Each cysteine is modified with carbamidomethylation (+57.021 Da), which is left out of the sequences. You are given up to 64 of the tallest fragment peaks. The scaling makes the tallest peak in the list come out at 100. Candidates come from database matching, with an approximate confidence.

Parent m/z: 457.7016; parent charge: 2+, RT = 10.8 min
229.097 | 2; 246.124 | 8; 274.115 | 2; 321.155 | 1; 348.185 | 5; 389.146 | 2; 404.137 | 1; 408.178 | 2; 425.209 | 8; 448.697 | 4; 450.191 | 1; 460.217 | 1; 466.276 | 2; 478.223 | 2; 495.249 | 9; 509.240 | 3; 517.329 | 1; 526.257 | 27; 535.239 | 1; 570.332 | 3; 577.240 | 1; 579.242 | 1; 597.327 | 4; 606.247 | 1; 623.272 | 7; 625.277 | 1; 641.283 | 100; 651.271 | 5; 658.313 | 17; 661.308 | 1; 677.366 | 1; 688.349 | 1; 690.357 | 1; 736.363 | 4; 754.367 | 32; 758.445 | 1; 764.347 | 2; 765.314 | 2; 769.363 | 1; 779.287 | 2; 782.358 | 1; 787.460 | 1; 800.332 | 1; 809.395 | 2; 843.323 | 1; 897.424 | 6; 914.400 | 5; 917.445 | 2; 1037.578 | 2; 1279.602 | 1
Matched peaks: 425.209 y3 +SYR | 526.257 y4 +T | 641.283 y5 +D | 754.367 y6 +L | 389.146 b3 +CLD | 321.155 y2-NH3 | 623.272 y5-H2O | 736.363 y6-H2O | 246.124 a2 | 448.697 prec-H2O++ | 914.400 prec
Best match: CLDTSYR
Reliability: 99%
Molecular formula: C37H59N11O14S | Theoretical neutral mass: 913.3964 Da | Share of listed intensity explained: 67% | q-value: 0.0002 | Protein match: Mitochondrial import inner membrane translocase subunit (PDIGIT_LOCUS1561, A0A9W4U523) | Organism: Periconia digitata | Neutral mass: 913.389 Da

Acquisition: The material is from Periconia digitata. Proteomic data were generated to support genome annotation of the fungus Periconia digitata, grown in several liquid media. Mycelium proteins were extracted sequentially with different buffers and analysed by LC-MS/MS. The proteins were cleaved with trypsin. Data acquired on timsTOF Pro.